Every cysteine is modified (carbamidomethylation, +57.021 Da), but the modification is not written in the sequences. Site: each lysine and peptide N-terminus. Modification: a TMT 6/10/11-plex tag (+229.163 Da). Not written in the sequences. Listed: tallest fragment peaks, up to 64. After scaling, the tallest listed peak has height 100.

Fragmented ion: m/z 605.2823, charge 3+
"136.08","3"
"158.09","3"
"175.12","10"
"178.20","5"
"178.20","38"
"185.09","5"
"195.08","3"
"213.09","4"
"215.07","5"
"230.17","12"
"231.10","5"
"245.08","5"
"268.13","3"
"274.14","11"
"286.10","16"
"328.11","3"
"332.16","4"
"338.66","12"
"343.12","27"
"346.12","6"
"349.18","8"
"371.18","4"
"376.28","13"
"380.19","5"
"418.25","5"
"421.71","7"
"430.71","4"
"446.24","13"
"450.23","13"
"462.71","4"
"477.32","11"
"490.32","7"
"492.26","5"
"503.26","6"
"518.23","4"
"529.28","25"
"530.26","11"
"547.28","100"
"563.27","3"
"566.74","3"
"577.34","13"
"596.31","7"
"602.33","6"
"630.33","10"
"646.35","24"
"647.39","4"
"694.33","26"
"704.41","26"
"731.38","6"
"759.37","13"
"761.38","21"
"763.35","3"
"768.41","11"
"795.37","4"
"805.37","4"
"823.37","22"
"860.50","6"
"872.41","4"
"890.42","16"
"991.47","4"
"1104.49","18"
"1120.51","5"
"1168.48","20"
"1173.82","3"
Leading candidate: SETM(+15.99)ETEDVPTSSR
Estimated confidence: 0.99
Mods: oxidation on M4
Calculated monoisotopic mass: 1812.8250 Da
Backbone bonds with an ion: 10 of 13
Fragment matches:
"136.08","3" ?
"158.09","3" y1-NH3
"175.12","10" y1
"178.20","5" ?
"178.20","38" ?
"185.09","5" ?
"195.08","3" ?
"213.09","4" int(ET-H2O)
"215.07","5" ?
"230.17","12" intact tag
"231.10","5" int(ET)
"245.08","5" int(ED)
"268.13","3" ?
"274.14","11" y5(2+)
"286.10","16" ?
"328.11","3" int(TED-H2O)
"332.16","4" y3-NH3
"338.66","12" ?
"343.12","27" ?
"346.12","6" int(TED)
"349.18","8" y3
"371.18","4" ?
"376.28","13" ?
"380.19","5" ?
"418.25","5" a2
"421.71","7" ?
"430.71","4" ?
"446.24","13" b2
"450.23","13" y4
"462.71","4" ?
"477.32","11" ?
"490.32","7" ?
"492.26","5" ?
"503.26","6" ?
"518.23","4" ?
"529.28","25" b3-H2O
"530.26","11" y5-NH3
"547.28","100" ?
"563.27","3" ?
"566.74","3" ?
"577.34","13" ?
"596.31","7" ?
"602.33","6" ?
"630.33","10" b4-CH4SO
"646.35","24" y6
"647.39","4" ?
"694.33","26" b4
"704.41","26" ?
"731.38","6" ?
"759.37","13" b5-CH4SO
"761.38","21" y7
"763.35","3" ?
"768.41","11" ?
"795.37","4" a5
"805.37","4" ?
"823.37","22" b5
"860.50","6" ?
"872.41","4" y8-H2O
"890.42","16" y8
"991.47","4" y9
"1104.49","18" b8-CH4SO
"1120.51","5" y10
"1168.48","20" b8
"1173.82","3" ?

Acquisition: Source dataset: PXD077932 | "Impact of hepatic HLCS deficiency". Biological source: Mus musculus. Recorded for this sample: run type: fraction series; material: liver; genotype: Hlcs floxed; time: 24 h fasted; tmt mix: eGFP-injected control and iCre-injected Hlcs liver knockout; fraction: 10. The digestion used trypsin. MS2 spectra: HCD, acquired on Orbitrap Fusion Lumos.